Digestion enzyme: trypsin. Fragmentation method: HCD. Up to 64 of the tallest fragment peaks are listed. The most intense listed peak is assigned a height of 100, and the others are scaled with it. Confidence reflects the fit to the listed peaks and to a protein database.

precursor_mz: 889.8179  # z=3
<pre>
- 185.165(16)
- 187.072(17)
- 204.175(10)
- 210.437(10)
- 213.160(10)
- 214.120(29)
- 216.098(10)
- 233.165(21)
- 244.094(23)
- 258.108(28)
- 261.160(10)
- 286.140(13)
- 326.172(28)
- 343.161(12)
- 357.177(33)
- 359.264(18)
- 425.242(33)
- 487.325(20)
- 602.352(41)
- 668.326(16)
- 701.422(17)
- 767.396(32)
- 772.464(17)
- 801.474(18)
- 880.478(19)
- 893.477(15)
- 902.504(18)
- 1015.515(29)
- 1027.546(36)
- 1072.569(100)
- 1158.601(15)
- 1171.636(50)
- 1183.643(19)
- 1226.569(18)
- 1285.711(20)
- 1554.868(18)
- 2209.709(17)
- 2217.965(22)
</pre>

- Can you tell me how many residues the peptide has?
  25 residues long.

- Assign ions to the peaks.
  359.264 y3+
487.325 y4+
602.352 y5+
701.422 y6+
772.464 y7+
1072.569 y10+
1171.636 y11+
214.120 b2+
343.161 b3+
668.326 b6+
767.396 b7+
880.478 b8+
1027.546 b9+
1183.643 b11+
185.165 int. LV-CO
187.072 int. GE
213.160 int. LV
216.098 int. NE-CO
233.165 int. LF-CO
244.094 int. NE
258.108 int. GEA
261.160 int. LF
286.140 int. VGE
326.172 int. PDL
357.177 int. DQL
425.242 int. PDLV

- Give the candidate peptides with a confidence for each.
  VNEPDLVLFVGEALVGNEAVDQLVK
Match confidence: 0.99
Other contenders: none in contention

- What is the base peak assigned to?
  For m/z 1072.569, the assignment is y10+: the last 10 residues (GNEAVDQLVK), charge 1+.

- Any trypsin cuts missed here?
  No missed cleavages.

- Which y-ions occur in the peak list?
  y3, y4, y5, y6, y7, y10 and y11.

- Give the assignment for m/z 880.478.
  At m/z 880.478: b8+, corresponding to the first 8 residues (VNEPDLVL), charge 1+.